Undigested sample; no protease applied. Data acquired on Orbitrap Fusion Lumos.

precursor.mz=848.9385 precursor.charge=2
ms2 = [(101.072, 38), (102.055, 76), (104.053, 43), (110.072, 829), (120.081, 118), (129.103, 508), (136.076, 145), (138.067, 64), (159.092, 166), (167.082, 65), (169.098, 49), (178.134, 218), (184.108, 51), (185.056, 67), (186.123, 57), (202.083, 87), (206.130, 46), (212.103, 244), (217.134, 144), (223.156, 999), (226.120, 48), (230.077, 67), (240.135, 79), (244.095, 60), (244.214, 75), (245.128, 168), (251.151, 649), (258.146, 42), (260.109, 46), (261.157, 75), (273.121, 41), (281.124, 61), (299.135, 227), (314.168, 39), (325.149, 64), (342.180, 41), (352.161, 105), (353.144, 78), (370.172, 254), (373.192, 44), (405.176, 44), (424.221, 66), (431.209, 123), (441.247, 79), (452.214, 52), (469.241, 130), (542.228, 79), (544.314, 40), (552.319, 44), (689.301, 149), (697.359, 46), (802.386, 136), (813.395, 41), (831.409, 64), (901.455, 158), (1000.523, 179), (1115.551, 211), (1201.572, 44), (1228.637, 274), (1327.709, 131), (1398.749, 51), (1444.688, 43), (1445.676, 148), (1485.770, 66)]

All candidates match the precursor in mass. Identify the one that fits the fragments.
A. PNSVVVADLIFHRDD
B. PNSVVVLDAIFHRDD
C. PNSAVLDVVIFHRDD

C, PNSAVLDVVIFHRDD. Matched b and y ions per candidate: 8 for A, 8 for B and 16 for C.

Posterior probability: 0.98
Labelled peaks:
110.072  immonium H
120.081  immonium F
184.108  a2
202.083  internal NS
212.103  b2
240.135  internal SAV-H2O
258.146  internal SAV
273.121  internal NSA
281.124  b3-H2O
299.135  b3
342.180  a4
352.161  b4-H2O
353.144  b4-NH3
370.172  b4
405.176  y3
441.247  a5
452.214  b5-NH3
469.241  b5
542.228  y4
689.301  y5
697.359  b7
802.386  y6
901.455  y7
1000.523  y8
1115.551  y9
1228.637  y10
1327.709  y11
1398.749  y12
1485.770  y13